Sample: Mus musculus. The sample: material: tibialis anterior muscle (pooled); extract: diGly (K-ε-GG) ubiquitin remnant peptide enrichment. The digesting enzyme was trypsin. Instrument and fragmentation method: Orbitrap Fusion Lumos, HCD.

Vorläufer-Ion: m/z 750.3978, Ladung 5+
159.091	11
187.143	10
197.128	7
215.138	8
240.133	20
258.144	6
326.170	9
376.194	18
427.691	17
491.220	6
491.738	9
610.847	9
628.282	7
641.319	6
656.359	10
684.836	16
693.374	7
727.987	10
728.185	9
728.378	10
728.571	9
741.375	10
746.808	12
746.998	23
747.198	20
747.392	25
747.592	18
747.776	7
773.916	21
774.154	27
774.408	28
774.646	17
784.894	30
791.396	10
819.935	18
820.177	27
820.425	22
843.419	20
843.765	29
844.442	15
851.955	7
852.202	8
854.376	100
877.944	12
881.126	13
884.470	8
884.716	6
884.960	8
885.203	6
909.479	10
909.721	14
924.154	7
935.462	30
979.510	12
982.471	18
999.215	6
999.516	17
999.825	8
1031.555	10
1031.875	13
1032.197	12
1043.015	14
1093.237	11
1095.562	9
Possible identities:
1) ITEKPSPPEKLGVTSVSKDSVSLSWLKPEHDGGSR (0.99)
Modifications: none
Theoretical neutral mass: 3746.9479 Da
Bond coverage: 20 of 34
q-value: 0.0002
From protein: Titin (Ttn, A2ASS6)
Residues: 28160-28194
Organism: Mus musculus
Order not fixed by the main ion series: I1-T2, E3-S6, P7-E9, G12-V13, T14-V16, S20-V21, P28-E29, G32-R35
Peak identities:
- 159.091: imm. W
- 187.143: a2
- 197.128: b2-H2O
- 215.138: b2
- 240.133: internal EK-H2O
- 258.144: internal EK
- 326.170: b3-H2O
- 376.194: y4
- 427.691: y8(2+)
- 491.220: y5
- 491.738: y9(2+)
- 610.847: b11(2+)
- 628.282: y6
- 641.319: y11(2+)
- 656.359: b6
- 684.836: y12(2+)
- 741.375: y13(2+)
- 746.998: parent-NH3(5+)
- 747.198: parent-NH3(5+) M+1
- 747.392: parent-NH3(5+) M+2
- 747.592: parent-NH3(5+) M+3
- 773.916: b15-H2O(2+)
- 774.408: b15-NH3(2+)
- 784.894: y14(2+)
- 791.396: y22(3+)
- 843.419: y24(3+)
- 854.376: y8
- 877.944: y16(2+)
- 881.126: y25(3+)
- 935.462: y17(2+)
- 979.510: b9
- 982.471: y9
- 999.516: y18(2+)
- 1043.015: y19(2+)
- 1095.562: y10